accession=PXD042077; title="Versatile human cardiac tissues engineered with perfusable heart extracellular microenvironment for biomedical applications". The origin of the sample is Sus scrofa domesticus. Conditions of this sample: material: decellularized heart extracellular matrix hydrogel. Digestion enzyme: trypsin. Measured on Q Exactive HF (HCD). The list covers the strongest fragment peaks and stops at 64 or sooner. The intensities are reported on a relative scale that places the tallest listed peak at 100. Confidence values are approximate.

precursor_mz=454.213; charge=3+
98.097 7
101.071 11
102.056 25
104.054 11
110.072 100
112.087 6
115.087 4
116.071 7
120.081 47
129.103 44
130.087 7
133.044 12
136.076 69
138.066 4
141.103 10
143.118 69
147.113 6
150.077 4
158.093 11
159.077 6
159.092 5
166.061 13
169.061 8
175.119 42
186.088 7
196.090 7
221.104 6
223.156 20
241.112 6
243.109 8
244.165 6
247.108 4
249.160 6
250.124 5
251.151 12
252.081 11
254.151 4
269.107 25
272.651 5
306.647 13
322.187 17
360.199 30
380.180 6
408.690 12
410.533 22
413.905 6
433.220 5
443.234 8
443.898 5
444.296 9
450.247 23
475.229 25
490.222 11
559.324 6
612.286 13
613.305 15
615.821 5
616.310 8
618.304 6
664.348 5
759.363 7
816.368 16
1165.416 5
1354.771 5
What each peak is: 175.119 y1 +R; 360.199 y3 +GQ; 475.229 y4 +D; 612.286 y5 +H; 306.647 y5(2+); 380.180 y6(2+) +F; 816.368 y7 +G; 408.690 y7(2+); 490.222 y8(2+) +Y; 410.533 y10(3+) +HL; 269.107 b2 +MH; 158.093 y1-NH3; 241.112 a2; 186.088 internal GQ; 223.156 internal HL-CO; 251.151 internal HL; 101.071 immonium Q; 104.054 immonium M; 110.072 immonium H; 112.087 immonium R-NH3; 120.081 immonium F; 136.076 immonium Y
Best match: MHLYGFHDGQR
Confidence in the match: 0.99
Mods: none
Monoisotopic mass: 1359.6142 Da
Share of listed intensity explained: 55%
Cleavages seen: 9 of 10
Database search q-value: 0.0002
Order not fixed by the main ion series: G9-Q10